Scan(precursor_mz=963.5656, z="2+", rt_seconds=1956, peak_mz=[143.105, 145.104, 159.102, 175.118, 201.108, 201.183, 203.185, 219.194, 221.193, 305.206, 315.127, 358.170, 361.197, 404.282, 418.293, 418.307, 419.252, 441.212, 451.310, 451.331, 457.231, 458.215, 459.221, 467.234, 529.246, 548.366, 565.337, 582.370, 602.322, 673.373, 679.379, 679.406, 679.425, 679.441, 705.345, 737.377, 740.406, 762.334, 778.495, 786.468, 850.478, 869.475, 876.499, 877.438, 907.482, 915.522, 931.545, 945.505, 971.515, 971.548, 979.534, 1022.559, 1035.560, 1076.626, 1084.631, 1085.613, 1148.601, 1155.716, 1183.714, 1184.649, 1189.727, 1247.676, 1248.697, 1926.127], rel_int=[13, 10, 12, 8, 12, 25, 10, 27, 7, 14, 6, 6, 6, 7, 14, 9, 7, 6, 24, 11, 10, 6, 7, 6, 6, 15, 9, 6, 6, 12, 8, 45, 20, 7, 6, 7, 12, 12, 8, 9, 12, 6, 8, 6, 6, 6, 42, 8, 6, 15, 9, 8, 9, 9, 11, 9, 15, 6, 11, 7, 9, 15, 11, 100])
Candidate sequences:
- (itraq8)-LM(ox)GDLGQIVPMK(itraq8)	secure, 99%
Error: +11.8 ppm
Intensity explained: 31%
Backbone bonds with an ion: 10 of 11
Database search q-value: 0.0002
Protein match: NAD-dependent epimerase/dehydratase domain-containing protein (Ahy_B02g058827, A0A445AFH3)
Residues: 106-117
Organism: Arachis hypogaea
Stretches of unproven order: G3-D4
Marked peaks:
m/z 418.293: b1
m/z 451.310: y1
m/z 565.337: b2
m/z 582.370: y2
m/z 679.406: y3
m/z 737.377: b4
m/z 778.495: y4
m/z 786.468: b5-CH4SO
m/z 850.478: b5
m/z 907.482: b6
m/z 931.545: parent-CH4SO++
m/z 971.548: b7-CH4SO
m/z 1035.560: b7
m/z 1076.626: y7
m/z 1084.631: b8-CH4SO
m/z 1189.727: y8
m/z 1247.676: b9

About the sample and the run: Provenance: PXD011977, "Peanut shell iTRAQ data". Organism: Arachis hypogaea. Conditions of this sample: run type: fraction series; material: shell; extract: high-pH reversed-phase peptide fraction; itraq channels: mixed treatment conditions. For digestion, trypsin was used. Run on TripleTOF 5600.